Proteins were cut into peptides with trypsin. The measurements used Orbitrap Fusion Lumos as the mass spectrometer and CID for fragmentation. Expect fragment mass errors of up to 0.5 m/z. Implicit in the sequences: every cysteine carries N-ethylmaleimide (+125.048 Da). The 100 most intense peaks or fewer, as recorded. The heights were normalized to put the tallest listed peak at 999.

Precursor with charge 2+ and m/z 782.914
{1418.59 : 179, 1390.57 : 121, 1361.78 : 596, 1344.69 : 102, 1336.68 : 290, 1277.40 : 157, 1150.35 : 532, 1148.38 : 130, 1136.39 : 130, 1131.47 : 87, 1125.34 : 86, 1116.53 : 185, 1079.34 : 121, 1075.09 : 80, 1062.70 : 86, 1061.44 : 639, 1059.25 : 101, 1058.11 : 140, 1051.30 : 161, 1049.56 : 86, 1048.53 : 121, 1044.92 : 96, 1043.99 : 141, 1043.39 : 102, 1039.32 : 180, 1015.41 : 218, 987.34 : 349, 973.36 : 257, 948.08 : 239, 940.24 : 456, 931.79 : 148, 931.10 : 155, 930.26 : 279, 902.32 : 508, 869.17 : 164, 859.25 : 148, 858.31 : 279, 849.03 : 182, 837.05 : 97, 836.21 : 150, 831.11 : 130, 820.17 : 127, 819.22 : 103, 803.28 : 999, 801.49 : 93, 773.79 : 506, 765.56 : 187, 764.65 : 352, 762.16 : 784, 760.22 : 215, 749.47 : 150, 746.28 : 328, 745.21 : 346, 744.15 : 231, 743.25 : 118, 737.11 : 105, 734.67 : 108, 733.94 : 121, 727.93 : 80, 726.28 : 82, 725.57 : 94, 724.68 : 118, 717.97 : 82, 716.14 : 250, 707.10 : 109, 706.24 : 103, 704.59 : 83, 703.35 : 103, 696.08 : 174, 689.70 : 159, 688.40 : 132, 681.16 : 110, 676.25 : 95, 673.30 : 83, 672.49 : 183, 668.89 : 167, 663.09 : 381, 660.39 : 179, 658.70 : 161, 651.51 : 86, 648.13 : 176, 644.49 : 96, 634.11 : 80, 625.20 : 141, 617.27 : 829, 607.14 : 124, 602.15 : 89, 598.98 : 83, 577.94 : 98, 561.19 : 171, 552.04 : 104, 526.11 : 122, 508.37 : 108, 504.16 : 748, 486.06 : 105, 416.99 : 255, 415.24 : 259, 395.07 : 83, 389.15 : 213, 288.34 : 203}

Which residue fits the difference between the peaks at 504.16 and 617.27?
Subtraction gives 113.11, which matches the residue mass of leucine or isoleucine (L/I) (113.08).

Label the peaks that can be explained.
389.15 (y4+), 504.16 (y5+), 617.27 (y6+), 716.14 (y7+), 803.28 (y8+), 902.32 (y9+), 1015.41 (y10+), 508.37 (y10++), 1116.53 (y11+), 663.09 (b6+), 762.16 (b7+), 1061.44 (b10+), 1361.78 (b13+), 1418.59 (b14+), 486.06 (y5-H2O+), 744.15 (b7-H2O+), 930.26 (b9-H2O+), 1043.39 (b10-H2O+), 773.79 (prec-H2O++), 931.10 (b9-H2O+ iso1)

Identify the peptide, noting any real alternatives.
VADYTLVSVLDGQGK (99%)

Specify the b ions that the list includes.
b6, b7, b10, b13 and b14.

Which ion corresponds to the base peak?
The peak at m/z 803.28 is assigned to y8+, which represents the last 8 residues (SVLDGQGK), charge 1+.

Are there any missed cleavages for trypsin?
No.

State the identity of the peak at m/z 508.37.
m/z 508.37 corresponds to y10++, i.e. the last 10 residues (LVSVLDGQGK), charge 2+.